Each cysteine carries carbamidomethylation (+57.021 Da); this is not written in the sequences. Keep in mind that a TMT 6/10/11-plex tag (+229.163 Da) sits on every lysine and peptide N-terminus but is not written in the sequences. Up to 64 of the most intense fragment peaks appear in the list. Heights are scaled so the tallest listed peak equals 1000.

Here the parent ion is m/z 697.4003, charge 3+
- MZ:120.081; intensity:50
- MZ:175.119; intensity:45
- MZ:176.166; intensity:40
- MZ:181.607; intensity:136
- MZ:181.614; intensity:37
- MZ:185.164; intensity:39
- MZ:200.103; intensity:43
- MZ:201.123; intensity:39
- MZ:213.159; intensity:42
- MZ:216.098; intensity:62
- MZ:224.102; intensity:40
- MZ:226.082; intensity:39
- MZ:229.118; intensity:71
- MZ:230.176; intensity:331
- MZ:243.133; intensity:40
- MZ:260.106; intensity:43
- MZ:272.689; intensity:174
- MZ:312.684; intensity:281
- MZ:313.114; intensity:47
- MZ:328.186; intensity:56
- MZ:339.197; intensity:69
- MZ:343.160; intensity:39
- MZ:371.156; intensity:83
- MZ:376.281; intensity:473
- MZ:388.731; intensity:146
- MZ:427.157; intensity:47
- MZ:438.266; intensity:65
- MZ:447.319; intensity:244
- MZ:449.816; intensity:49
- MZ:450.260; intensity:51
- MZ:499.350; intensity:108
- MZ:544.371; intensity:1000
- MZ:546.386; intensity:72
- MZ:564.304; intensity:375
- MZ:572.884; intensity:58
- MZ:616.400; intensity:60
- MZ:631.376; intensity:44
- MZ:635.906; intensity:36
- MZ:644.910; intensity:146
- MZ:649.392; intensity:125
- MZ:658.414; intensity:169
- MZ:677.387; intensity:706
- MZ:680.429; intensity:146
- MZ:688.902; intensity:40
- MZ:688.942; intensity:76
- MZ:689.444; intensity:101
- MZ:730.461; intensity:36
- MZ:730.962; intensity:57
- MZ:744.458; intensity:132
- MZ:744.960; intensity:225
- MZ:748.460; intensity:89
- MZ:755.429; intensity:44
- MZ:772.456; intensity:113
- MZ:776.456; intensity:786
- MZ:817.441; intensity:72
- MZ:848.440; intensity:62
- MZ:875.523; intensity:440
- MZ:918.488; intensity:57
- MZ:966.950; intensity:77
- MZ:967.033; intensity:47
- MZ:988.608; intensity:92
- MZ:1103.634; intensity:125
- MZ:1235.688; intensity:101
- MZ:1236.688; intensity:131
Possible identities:
1. GYNLVVLDSQNNPAK [99%]
Modified residues: only the fixed ones | Chemical formula: C87[13C]8H154N22[15N]2O28 | Calculated monoisotopic mass: 2089.1573 Da | Error: +10.4 ppm | Intensity explained: 59% | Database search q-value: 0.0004 | Species: Escherichia coli | Measured neutral mass: 2089.179 Da | Order not shown by the fragments: G1-Y2, S9-Q10
Fragment matches:
- MZ:120.081; intensity:50; label:n/a
- MZ:175.119; intensity:45; label:n/a
- MZ:176.166; intensity:40; label:n/a
- MZ:181.607; intensity:136; label:n/a
- MZ:181.614; intensity:37; label:n/a
- MZ:185.164; intensity:39; label:internal LV-CO
- MZ:200.103; intensity:43; label:n/a
- MZ:201.123; intensity:39; label:internal LD-CO
- MZ:213.159; intensity:42; label:internal LV
- MZ:216.098; intensity:62; label:internal SQ
- MZ:224.102; intensity:40; label:n/a
- MZ:226.082; intensity:39; label:n/a
- MZ:229.118; intensity:71; label:internal LD
- MZ:230.176; intensity:331; label:n/a
- MZ:243.133; intensity:40; label:n/a
- MZ:260.106; intensity:43; label:n/a
- MZ:272.689; intensity:174; label:y3^2+
- MZ:312.684; intensity:281; label:n/a
- MZ:313.114; intensity:47; label:n/a
- MZ:328.186; intensity:56; label:n/a
- MZ:339.197; intensity:69; label:n/a
- MZ:343.160; intensity:39; label:n/a
- MZ:371.156; intensity:83; label:n/a
- MZ:376.281; intensity:473; label:y1
- MZ:388.731; intensity:146; label:n/a
- MZ:427.157; intensity:47; label:n/a
- MZ:438.266; intensity:65; label:n/a
- MZ:447.319; intensity:244; label:y2
- MZ:449.816; intensity:49; label:n/a
- MZ:450.260; intensity:51; label:b2
- MZ:499.350; intensity:108; label:n/a
- MZ:544.371; intensity:1000; label:y3
- MZ:546.386; intensity:72; label:n/a
- MZ:564.304; intensity:375; label:b3
- MZ:572.884; intensity:58; label:n/a
- MZ:616.400; intensity:60; label:n/a
- MZ:631.376; intensity:44; label:n/a
- MZ:635.906; intensity:36; label:n/a
- MZ:644.910; intensity:146; label:n/a
- MZ:649.392; intensity:125; label:a4
- MZ:658.414; intensity:169; label:y4
- MZ:677.387; intensity:706; label:b4
- MZ:680.429; intensity:146; label:n/a
- MZ:688.902; intensity:40; label:n/a
- MZ:688.942; intensity:76; label:n/a
- MZ:689.444; intensity:101; label:n/a
- MZ:730.461; intensity:36; label:n/a
- MZ:730.962; intensity:57; label:n/a
- MZ:744.458; intensity:132; label:n/a
- MZ:744.960; intensity:225; label:n/a
- MZ:748.460; intensity:89; label:a5
- MZ:755.429; intensity:44; label:y5-NH3
- MZ:772.456; intensity:113; label:y5
- MZ:776.456; intensity:786; label:b5
- MZ:817.441; intensity:72; label:n/a
- MZ:848.440; intensity:62; label:n/a
- MZ:875.523; intensity:440; label:b6
- MZ:918.488; intensity:57; label:n/a
- MZ:966.950; intensity:77; label:n/a
- MZ:967.033; intensity:47; label:n/a
- MZ:988.608; intensity:92; label:b7
- MZ:1103.634; intensity:125; label:b8
- MZ:1235.688; intensity:101; label:n/a
- MZ:1236.688; intensity:131; label:n/a

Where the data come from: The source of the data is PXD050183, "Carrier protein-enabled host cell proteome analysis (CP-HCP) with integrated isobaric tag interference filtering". Material from Escherichia coli was analysed. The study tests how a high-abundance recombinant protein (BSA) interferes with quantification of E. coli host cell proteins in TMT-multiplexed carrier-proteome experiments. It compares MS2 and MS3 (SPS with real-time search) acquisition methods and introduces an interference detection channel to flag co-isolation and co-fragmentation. Recorded for this sample: strain: DH5-alpha; material: cell lysate digest; medium: LB broth. Cleavage enzyme: trypsin. MS2 spectra: HCD, acquired on Orbitrap Fusion.